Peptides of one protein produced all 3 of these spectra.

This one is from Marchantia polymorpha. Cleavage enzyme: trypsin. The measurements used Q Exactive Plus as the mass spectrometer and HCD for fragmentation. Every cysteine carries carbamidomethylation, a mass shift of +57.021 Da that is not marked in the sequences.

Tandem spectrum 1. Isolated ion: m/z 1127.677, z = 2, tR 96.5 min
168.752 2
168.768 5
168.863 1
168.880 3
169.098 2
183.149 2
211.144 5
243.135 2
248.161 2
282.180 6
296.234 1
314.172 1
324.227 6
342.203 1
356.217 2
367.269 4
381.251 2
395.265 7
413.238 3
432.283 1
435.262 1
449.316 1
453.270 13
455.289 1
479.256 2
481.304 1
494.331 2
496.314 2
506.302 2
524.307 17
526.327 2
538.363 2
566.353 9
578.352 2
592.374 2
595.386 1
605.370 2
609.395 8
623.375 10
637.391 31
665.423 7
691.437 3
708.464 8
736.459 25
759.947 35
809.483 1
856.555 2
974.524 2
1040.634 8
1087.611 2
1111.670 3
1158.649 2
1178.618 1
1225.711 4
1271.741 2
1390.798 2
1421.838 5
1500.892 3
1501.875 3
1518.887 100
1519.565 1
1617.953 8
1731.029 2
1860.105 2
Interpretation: APLIEIVPPVNAPSPTILALTK
Confidence: 99%
Other possibilities: -
Fragment ions: b(2) 169.098; int(PL-CO) 183.149; int(PL) 211.144; int(IE) 243.135; y(2) 248.161; b(3) 282.180; int(PLI) 324.227; int(EIV) 342.203; int(LIE) 356.217; a(4) 367.269; b(4) 395.265; y(4) 432.283; int(PLIE) 453.270; int(IEIV) 455.289; a(5) 496.314; b(5)-H2O 506.302; b(5) 524.307; int(PLIEI) 566.353; a(6) 609.395; b(6) 637.391; int(PLIEIV) 665.423; a(7) 708.464; b(7) 736.459; y(15)++ 759.947; y(16)++ 809.483; y(8) 856.555; y(10) 1040.634; y(11) 1111.670; y(12) 1225.711; y(14) 1421.838; y(15)-H2O 1500.892; y(15)-NH3 1501.875; y(15) 1518.887; y(16) 1617.953; y(17) 1731.029

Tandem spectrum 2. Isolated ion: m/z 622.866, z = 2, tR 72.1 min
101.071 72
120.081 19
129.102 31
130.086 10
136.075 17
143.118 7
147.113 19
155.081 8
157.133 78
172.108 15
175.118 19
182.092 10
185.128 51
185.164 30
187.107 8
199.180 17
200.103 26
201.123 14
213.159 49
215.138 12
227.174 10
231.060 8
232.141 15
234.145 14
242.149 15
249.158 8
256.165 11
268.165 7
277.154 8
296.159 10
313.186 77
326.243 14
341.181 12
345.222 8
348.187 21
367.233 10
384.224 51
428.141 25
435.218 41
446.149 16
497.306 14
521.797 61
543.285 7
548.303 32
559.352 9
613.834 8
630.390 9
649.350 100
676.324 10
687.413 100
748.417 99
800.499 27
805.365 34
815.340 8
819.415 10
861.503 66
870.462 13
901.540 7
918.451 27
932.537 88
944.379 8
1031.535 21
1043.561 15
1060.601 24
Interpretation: ALQALVTLSNSK
Confidence: 99%
Other possibilities: -
Fragment ions: Imm-Q 101.071; y(1)-H2O 129.102; y(1)-NH3 130.086; y(1) 147.113; a(2) 157.133; int(QA-CO) 172.108; b(2) 185.128; int(LV-CO) 185.164; int(QA) 200.103; int(VT) 201.123; int(LV) 213.159; int(TL) 215.138; y(2) 234.145; int(LQ) 242.149; b(3)-NH3 296.159; b(3) 313.186; y(3) 348.187; b(4) 384.224; y(4) 435.218; b(5) 497.306; y(10)-H2O++ 521.797; y(5) 548.303; y(6) 649.350; y(7) 748.417; y(8) 861.503; y(9) 932.537; y(10) 1060.601

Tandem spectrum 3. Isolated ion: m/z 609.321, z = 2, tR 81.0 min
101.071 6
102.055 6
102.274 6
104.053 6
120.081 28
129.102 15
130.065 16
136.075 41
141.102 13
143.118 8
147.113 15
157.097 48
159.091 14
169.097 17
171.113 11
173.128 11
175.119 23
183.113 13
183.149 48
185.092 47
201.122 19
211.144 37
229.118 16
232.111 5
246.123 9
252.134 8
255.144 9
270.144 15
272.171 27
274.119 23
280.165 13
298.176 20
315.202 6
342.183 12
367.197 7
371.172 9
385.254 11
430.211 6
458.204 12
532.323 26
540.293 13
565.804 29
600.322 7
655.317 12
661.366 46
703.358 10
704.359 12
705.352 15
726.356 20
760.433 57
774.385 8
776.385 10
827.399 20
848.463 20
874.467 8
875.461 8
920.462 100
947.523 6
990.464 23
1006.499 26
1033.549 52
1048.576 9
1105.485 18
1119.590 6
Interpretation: SPLCVEFLPR
Confidence: 99%
Other possibilities: -
Fragment ions: Imm-E 102.055; Imm-F 120.081; a(2) 157.097; y(1) 175.119; int(PL-CO) 183.149; b(2) 185.092; int(PL) 211.144; y(2)-NH3 255.144; y(2) 272.171; int(LC) 274.119; b(3)-H2O 280.165; b(3) 298.176; int(PLC) 371.172; y(3) 385.254; a(4) 430.211; b(4) 458.204; y(4) 532.323; y(9)++ 565.804; y(5) 661.366; y(6) 760.433; y(7) 920.462; y(8) 1033.549
Further peaks fit a co-eluting peptide: IDYTADFFAR, 2+, precursor 609.79. Ions: b(2) 229.118; y(4) 540.293; y(5) 655.317; y(6) 726.356; y(7) 827.399; y(8) 990.464; y(9) 1105.485

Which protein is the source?
Uncharacterized protein (AXG93_4324s1290, A0A176W1P3).

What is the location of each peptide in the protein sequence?
SPLCVEFLPR (169-178), ALQALVTLSNSK (957-968), APLIEIVPPVNAPSPTILALTK (1185-1206).

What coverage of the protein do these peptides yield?
Residues covered: 44; residues in the protein: 1478; coverage: 3%.